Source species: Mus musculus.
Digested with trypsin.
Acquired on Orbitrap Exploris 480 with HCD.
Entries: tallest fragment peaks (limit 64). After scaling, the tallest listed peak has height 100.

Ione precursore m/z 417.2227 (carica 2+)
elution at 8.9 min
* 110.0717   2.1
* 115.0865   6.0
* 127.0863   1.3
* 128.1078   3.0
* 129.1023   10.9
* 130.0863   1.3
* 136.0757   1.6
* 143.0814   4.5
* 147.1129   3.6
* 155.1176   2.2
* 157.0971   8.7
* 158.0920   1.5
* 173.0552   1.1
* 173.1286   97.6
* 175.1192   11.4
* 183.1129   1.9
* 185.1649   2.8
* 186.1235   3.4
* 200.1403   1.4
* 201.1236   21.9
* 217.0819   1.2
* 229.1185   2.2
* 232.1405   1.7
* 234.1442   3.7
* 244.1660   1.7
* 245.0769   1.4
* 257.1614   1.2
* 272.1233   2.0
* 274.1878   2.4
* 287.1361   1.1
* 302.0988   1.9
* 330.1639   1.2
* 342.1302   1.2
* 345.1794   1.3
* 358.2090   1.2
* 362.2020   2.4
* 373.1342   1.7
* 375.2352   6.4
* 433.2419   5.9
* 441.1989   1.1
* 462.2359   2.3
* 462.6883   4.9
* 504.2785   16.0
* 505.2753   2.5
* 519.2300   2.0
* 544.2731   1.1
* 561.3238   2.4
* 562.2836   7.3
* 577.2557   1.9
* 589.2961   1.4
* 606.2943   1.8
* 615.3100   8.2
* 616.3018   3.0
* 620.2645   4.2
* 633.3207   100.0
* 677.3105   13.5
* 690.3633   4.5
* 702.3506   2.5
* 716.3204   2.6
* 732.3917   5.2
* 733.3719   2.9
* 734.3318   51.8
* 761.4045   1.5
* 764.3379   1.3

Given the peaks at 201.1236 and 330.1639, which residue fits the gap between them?
The interval measures 129.0403 and matches glutamate (E), residue mass 129.0426.

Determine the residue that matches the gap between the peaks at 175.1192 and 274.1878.
A residue mass of 99.0684, that of valine (V), matches the observed gap of 99.0686.

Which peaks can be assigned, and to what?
{"158.0920": "y1-NH3", "173.1286": "a2", "175.1192": "y1", "183.1129": "b2-H2O", "201.1236": "b2", "229.1185": "VE internal", "257.1614": "y2-NH3", "274.1878": "y2", "330.1639": "b3", "358.2090": "y3-NH3", "375.2352": "y3", "441.1989": "b4-H2O", "504.2785": "y4", "615.3100": "y5-H2O", "633.3207": "y5", "732.3917": "y6"}

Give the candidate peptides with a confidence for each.
TVEETVR, probability 0.99
Probable second peptide in the scan: AAEVESVK, charge 2, m/z 416.72; its peaks: b2 143.0814, y1 147.1129, b3 272.1233, y5 561.3238, y6 690.3633, y7 761.4045